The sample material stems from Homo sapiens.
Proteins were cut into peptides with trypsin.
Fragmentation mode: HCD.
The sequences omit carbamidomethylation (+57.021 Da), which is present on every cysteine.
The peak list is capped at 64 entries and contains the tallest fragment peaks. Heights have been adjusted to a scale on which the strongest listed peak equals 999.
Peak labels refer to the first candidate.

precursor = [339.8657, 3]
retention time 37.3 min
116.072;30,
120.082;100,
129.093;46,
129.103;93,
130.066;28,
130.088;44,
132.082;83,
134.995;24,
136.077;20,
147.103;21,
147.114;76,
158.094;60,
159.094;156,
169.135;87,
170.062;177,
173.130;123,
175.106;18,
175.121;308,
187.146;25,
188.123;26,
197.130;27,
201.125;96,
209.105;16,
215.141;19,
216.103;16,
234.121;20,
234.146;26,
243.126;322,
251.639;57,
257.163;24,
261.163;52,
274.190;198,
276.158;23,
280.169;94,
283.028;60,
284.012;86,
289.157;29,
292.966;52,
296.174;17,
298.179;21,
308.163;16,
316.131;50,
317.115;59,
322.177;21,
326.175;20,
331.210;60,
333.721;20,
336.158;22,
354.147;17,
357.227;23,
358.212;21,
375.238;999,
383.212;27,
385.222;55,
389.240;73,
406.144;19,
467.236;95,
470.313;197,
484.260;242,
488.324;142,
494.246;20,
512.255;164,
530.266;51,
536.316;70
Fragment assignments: 175.121: y1; 274.190: y2; 375.238: y3; 188.123: y3++; 488.324: y4; 316.131: b2; 530.266: b4; 158.094: y1-NH3; 257.163: y2-NH3; 357.227: y3-H2O; 358.212: y3-NH3; 470.313: y4-H2O; 512.255: b4-H2O; 173.130: TV-CO internal; 187.146: TL-CO internal; 197.130: TL-H2O internal; 201.125: TV internal; 215.141: TL internal; 159.094: immonium W
Best candidate: WETLLTVR
Estimated confidence: confident, 99%
Modifications: none
Molecular formula: C47H76N12O13
Explained intensity: 51%
Cleavages seen: 5 of 7
Source protein: Protein Aster-B (GRAMD1B, Q3KR37)
Protein positions: 145-152
Species: Homo sapiens
Stretches of unproven order: W1-E2, T3-L4